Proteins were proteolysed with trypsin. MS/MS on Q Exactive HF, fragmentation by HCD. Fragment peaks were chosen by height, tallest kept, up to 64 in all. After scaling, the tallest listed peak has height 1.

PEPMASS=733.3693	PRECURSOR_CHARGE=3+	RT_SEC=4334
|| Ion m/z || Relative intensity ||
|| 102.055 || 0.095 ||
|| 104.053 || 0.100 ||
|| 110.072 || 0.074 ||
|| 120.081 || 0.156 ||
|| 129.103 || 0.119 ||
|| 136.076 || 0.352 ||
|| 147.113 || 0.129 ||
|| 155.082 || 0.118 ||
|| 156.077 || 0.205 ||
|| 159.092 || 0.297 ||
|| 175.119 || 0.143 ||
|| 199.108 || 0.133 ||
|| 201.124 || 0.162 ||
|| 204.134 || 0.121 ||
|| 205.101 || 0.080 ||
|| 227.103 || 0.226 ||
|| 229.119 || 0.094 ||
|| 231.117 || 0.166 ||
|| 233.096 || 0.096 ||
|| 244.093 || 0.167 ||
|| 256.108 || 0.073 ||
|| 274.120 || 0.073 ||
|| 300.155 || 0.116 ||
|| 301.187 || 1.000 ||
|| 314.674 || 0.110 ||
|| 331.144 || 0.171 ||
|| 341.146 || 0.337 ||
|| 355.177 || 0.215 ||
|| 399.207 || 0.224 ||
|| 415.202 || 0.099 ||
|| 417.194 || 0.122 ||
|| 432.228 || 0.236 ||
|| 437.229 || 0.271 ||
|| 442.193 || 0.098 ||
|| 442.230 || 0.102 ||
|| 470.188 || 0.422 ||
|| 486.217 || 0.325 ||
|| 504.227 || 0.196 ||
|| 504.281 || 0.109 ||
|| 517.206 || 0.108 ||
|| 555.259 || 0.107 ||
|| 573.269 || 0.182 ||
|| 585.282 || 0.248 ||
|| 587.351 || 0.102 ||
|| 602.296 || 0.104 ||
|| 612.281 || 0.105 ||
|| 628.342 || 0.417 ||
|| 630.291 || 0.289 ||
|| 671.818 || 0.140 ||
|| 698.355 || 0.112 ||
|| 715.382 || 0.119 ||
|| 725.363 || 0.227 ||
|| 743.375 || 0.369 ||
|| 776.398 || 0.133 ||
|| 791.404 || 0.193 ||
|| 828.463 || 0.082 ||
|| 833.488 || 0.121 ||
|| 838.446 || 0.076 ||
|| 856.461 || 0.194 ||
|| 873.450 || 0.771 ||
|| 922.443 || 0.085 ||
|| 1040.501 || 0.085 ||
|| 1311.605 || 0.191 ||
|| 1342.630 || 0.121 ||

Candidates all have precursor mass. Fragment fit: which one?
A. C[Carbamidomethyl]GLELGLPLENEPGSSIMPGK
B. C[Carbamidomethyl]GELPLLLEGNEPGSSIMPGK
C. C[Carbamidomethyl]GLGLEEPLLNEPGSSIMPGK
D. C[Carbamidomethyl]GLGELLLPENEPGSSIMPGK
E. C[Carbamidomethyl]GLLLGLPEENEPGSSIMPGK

D, namely C[Carbamidomethyl]GLGELLLPENEPGSSIMPGK.

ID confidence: confident
Ion assignments: 102.055 [immonium E]; 104.053 [immonium M]; 129.103 [y1-18]; 147.113 [y1]; 204.134 [y2]; 300.155 [internal-LGE]; 301.187 [y3]; 331.144 [b3]; 341.146 [internal-PEN]; 399.207 [internal-IMPG]; 415.202 [y4-17]; 432.228 [y4]; 437.229 [y9^2]; 442.230 [internal-PGSSI]; 470.188 [internal-PENE]; 517.206 [b5]; 573.269 [internal-PGSSIM]; 602.296 [a6]; 612.281 [b6-18]; 630.291 [b6]; 671.818 [y13^2]; 715.382 [a7]; 725.363 [b7-18]; 743.375 [b7]; 776.398 [y8]; 828.463 [a8]; 838.446 [b8-18]; 856.461 [b8]; 873.450 [y9]; 1342.630 [y13]